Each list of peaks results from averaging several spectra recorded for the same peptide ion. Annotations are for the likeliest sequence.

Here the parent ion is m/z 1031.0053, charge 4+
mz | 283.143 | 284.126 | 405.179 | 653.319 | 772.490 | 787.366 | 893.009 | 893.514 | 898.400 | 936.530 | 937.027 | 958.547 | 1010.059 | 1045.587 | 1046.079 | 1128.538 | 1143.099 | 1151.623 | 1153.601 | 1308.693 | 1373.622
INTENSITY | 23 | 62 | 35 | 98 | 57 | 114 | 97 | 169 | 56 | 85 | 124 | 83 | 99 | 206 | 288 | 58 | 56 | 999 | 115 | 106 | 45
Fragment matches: 772.490: y6, 958.547: y8, 893.009: y15²⁺, 936.530: y16²⁺, 1010.059: y17²⁺, 1045.587: y18²⁺, 1151.623: y20²⁺, 898.400: b8, 1373.622: b12, 1143.099: y20-NH3²⁺, 284.126: int. PDA, 405.179: int. FEQ, 653.319: int. PESPEI, 893.514: y15²⁺+i, 937.027: y16²⁺+i, 1046.079: y18²⁺+i
Sequence: NMPESPEIFEQAMSN[+0.9840]LPDAFSPQLLFLDADRNTLIR, toss-up; or N[+0.9840]MPESPEIFEQAMSNLPDAFSPQLLFLDADRNTLIR, long shot

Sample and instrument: The sample was obtained from Escherichia coli. The peptide ions were fragmented by HCD.